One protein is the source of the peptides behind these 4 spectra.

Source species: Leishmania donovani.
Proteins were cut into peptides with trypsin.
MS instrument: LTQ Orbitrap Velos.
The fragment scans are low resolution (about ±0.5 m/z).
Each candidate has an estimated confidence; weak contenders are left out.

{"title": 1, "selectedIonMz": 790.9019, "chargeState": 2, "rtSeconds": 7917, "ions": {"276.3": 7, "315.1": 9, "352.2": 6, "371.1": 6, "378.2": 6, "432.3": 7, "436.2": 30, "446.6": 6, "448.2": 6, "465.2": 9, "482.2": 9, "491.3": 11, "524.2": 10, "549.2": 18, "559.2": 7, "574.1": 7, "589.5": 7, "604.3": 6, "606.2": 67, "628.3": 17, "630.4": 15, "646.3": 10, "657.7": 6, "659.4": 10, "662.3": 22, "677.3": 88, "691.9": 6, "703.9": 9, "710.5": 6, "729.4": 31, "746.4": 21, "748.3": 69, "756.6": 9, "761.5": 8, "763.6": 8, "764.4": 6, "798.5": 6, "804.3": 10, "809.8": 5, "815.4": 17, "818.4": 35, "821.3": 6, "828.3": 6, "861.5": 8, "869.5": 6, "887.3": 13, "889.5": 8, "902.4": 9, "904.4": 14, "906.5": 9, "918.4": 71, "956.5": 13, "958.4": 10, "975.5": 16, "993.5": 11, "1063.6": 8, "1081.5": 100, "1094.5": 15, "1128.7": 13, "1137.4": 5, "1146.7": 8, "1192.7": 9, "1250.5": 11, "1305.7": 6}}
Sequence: ANNSIYGLAAGIC(cam)TR
Probability: 0.99
Labelled peaks: 436.2 [y3], 482.2 [b5-H2O], 549.2 [y4], 606.2 [y5], 646.3 [b6-NH3], 659.4 [y6-H2O], 677.3 [y6], 746.4 [y14-H2O++], 748.3 [y7], 815.4 [b8-H2O], 861.5 [y8], 887.3 [b9-NH3], 904.4 [b9], 918.4 [y9], 958.4 [b10-NH3], 975.5 [b10], 1063.6 [y10-H2O], 1081.5 [y10], 1305.7 [b13]

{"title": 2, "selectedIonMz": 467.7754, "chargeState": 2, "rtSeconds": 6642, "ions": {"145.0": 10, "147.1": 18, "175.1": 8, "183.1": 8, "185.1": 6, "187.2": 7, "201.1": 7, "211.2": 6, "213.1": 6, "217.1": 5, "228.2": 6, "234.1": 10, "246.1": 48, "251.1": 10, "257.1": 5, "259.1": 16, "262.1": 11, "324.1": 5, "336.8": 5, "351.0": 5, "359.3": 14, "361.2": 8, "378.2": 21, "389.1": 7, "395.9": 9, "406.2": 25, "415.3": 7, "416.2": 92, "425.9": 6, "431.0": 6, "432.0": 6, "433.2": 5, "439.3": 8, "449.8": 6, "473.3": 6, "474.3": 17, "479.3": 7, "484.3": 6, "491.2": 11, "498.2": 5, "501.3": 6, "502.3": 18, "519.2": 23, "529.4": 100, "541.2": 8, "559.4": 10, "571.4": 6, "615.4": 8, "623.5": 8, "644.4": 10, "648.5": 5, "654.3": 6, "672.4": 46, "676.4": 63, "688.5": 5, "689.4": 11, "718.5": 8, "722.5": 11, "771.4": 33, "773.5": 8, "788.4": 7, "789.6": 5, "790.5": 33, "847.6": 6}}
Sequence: SGNFLGIVK
Probability: 0.99
Labelled peaks: 145.0 [b2], 147.1 [y1], 228.2 [y2-H2O], 246.1 [y2], 259.1 [b3], 359.3 [y3], 378.2 [a4], 389.1 [b4-NH3], 395.9 [y7++], 406.2 [b4], 416.2 [y4], 519.2 [b5], 529.4 [y5], 676.4 [y6], 689.4 [b7], 771.4 [b8-NH3], 773.5 [y7-NH3], 788.4 [b8], 790.5 [y7], 847.6 [y8]

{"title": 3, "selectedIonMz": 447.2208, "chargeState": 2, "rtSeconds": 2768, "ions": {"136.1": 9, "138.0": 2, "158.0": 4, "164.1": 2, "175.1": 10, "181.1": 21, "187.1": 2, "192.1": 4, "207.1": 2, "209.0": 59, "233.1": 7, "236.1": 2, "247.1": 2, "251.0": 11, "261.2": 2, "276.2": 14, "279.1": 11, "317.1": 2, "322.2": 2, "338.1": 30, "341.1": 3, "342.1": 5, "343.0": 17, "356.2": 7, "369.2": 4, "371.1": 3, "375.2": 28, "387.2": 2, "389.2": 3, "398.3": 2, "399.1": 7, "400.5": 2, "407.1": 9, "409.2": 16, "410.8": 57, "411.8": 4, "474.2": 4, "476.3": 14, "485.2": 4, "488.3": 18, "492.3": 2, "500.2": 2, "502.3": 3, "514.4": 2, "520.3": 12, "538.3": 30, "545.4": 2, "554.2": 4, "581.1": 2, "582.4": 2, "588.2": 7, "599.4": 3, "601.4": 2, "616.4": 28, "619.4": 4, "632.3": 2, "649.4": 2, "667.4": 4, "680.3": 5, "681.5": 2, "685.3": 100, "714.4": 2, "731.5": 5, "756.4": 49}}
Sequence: HAFESFR
Probability: 0.99
Labelled peaks: 175.1 [y1], 181.1 [a2], 209.0 [b2], 322.2 [y2], 338.1 [b3-H2O], 356.2 [b3], 409.2 [y3], 485.2 [b4], 520.3 [y4-H2O], 538.3 [y4], 554.2 [b5-H2O], 685.3 [y5], 756.4 [y6]

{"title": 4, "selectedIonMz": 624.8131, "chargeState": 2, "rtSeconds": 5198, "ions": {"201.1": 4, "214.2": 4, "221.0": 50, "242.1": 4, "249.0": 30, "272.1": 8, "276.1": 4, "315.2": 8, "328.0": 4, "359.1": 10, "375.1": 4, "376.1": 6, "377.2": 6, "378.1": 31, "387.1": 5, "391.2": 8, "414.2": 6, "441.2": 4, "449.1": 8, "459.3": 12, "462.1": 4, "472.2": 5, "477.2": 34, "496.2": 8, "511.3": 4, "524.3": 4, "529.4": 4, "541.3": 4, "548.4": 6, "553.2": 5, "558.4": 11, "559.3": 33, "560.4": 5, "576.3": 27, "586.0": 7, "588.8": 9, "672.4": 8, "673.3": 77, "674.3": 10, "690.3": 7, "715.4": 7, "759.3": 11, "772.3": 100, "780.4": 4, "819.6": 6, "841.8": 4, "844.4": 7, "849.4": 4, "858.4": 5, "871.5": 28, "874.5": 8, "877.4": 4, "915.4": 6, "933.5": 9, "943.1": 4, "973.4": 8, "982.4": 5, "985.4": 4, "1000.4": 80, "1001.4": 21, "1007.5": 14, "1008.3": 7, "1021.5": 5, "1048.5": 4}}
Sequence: TFEVVNPADEK
Probability: 0.99
Labelled peaks: 221.0 [a2], 249.0 [b2], 276.1 [y2], 378.1 [b3], 391.2 [y3], 449.1 [a4], 459.3 [b4-H2O], 462.1 [y4], 477.2 [b4], 541.3 [y5-H2O], 558.4 [b5-H2O], 559.3 [y5], 560.4 [y5 M+1], 576.3 [b5], 672.4 [b6-H2O], 673.3 [y6], 674.3 [y6 M+1], 690.3 [b6], 759.3 [a7], 772.3 [y7], 858.4 [b8], 871.5 [y8], 973.4 [b9], 982.4 [y9-H2O], 1000.4 [y9], 1001.4 [y9 M+1]

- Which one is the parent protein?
  Aldehyde dehydrogenase family protein (CGC20_26690, A0A3S7WZ18).

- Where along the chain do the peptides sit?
  TFEVVNPADEK (36-46), HAFESFR (68-74), SGNFLGIVK (144-152), ANNSIYGLAAGICTR (417-431).

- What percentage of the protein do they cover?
  They cover 8% of the protein, 42 of its 499 residues.